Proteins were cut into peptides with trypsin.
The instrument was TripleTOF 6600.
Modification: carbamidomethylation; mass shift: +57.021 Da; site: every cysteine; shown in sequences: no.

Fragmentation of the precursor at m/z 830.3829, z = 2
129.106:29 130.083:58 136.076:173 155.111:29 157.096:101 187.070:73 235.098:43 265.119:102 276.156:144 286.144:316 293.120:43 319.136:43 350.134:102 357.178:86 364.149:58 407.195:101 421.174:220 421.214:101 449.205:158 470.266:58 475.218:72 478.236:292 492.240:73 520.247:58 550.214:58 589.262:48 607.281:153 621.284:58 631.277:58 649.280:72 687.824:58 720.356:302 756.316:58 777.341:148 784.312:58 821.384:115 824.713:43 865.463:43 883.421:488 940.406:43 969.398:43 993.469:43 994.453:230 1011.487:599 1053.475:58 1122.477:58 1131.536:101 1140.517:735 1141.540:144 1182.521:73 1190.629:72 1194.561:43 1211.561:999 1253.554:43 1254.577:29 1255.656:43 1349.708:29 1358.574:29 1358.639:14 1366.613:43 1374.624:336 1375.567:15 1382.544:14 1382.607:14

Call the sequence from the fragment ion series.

Charge 2+ and m/z 830.3829 put the neutral mass of the precursor at 1658.751 Da.

The y ladder begins at 19.018 (water plus a proton) and is read from the C-terminus:
y2 276.156: +257.138 = tentatively E + K, or R + T, order unknown
y3 407.195: +131.039 = M
y4 478.236: +71.041 = A
y5 607.281: +129.045 = E
y6 720.356: +113.075 = L/I
y7 883.421: +163.065 = Y
y8 1011.487: +128.066 = Q
y9 1140.517: +129.030 = E
y10 1211.561: +71.044 = A
y11 1374.624: +163.063 = Y
Between the last y ion and the whole peptide (MH+): 285.13 = tentatively E + R, or V + W, order unknown

b series (read from the N-terminus; start 1.007, a proton):
b? 157.096: +156.089 = tentatively R, or G + V, order unknown
b? 286.144: +129.048 = E
b? 449.205: +163.061 = Y
b? 520.247: +71.042 = A
b? 649.280: +129.033 = E
b? 777.341: +128.061 = Q
b? 940.406: +163.065 = Y
b? 1053.475: +113.069 = L/I
b? 1182.521: +129.046 = E
b? 1253.554: +71.033 = A
Whole peptide (MH+, less water) minus the last b ion: 388.19 = an unread stretch

Partial sequence: [gap 156.089]EYAEQYLEAM[gap 257.138]. Read L as L or I.

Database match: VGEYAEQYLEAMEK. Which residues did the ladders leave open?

The gap of 156.089 is VG, calculated 156.090.
The gap of 257.138 is EK, calculated 257.138.
Its calculated mass is 1658.750 Da, and the precursor gives 1658.751.

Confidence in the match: confident, 99%
Interpreted peaks: imm. Y at 136.076 | b2 at 157.096 | int. GE at 187.070 | y2 at 276.156 | b3 at 286.144 | int. GEY at 350.134 | int. EYA at 364.149 | y3 at 407.195 | int. EQY at 421.174 | b4 at 449.205 | y4 at 478.236 | b5 at 520.247 | y5-H2O at 589.262 | y5 at 607.281 | a6 at 621.284 | b6-H2O at 631.277 | b6 at 649.280 | y11++ at 687.824 | y6 at 720.356 | b7 at 777.341 | p-H2O++ at 821.384 | y7 at 883.421 | b8 at 940.406 | y8-H2O at 993.469 | y8-NH3 at 994.453 | y8 at 1011.487 | b9 at 1053.475 | y9 at 1140.517 | b10 at 1182.521 | y10 at 1211.561 | b11 at 1253.554 | b12-H2O at 1366.613 | y11 at 1374.624